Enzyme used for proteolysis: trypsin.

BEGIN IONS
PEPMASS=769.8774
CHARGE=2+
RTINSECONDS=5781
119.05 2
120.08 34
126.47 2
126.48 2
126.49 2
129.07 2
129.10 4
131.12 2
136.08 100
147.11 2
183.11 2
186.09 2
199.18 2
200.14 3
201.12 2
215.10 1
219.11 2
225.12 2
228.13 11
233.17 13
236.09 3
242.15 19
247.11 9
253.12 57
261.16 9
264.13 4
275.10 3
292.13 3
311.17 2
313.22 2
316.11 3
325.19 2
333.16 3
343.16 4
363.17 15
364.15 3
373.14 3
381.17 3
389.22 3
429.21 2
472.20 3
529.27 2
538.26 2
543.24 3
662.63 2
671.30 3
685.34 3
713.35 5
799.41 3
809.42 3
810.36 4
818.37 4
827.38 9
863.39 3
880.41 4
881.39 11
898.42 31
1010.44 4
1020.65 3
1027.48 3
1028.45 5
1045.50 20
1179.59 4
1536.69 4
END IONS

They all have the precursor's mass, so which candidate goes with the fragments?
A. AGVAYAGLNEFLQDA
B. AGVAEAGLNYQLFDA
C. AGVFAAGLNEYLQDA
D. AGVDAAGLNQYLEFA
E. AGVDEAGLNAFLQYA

Option E: AGVDEAGLNAFLQYA. Matched b and y ions: 2 for A, 2 for B, 2 for C, 3 for D and 11 for E.

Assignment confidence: confident
Matched peaks: {"Imm-F": 120.08, "b2+": 129.07, "Imm-Y": 136.08, "int. NA": 186.09, "a3+": 200.14, "int. VD": 215.10, "int. AF": 219.11, "b3+": 228.13, "int. FL-CO": 233.17, "int. LQ": 242.15, "y2+": 253.12, "int. FL": 261.16, "int. QY-CO": 264.13, "int. QY": 292.13, "int. DEA": 316.11, "int. NAF": 333.16, "b4+": 343.16, "y3-H2O+": 363.17, "y3-NH3+": 364.15, "int. DEAG": 373.14, "y3+": 381.17, "int. FLQ": 389.22, "b5+": 472.20, "b6+": 543.24, "b8+": 713.35, "b9-NH3+": 810.36, "b9+": 827.38, "b10-H2O+": 880.41, "b10-NH3+": 881.39, "b10+": 898.42, "b11-H2O+": 1027.48, "b11-NH3+": 1028.45, "b11+": 1045.50}